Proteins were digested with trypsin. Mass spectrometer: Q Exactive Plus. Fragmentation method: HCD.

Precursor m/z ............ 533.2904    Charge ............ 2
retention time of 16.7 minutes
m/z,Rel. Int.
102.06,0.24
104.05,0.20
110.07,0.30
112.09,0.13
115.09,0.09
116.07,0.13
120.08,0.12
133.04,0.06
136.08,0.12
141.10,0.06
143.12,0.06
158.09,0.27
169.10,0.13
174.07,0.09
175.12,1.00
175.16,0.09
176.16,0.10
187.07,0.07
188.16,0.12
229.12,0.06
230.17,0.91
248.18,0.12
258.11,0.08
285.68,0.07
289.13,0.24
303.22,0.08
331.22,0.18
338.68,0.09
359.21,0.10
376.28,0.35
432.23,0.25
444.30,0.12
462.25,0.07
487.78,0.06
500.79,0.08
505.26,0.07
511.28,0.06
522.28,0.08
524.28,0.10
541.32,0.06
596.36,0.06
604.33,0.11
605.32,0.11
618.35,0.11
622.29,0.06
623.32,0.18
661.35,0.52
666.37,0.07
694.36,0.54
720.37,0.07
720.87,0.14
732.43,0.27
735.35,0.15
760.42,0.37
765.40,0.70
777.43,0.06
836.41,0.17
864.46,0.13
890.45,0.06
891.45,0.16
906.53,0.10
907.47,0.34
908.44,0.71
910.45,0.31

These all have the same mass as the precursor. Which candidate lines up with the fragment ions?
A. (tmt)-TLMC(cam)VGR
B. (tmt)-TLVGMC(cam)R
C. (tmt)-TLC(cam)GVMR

(C)
The b and y ion matches total 6 for A, 6 for B and 10 for C.

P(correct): 0.99
Fragment ions:
104.05: imm M
112.09: imm R-17
133.04: imm C(cam)
158.09: y(1)-17
175.12: y(1)
230.17: cleaved tag
289.13: y(2)-17
303.22: a(1)
331.22: b(1)
444.30: b(2)
462.25: y(4)
524.28: precursor-18^2
604.33: b(3)
622.29: y(5)
661.35: b(4)
732.43: a(5)
735.35: y(6)
760.42: b(5)
891.45: b(6)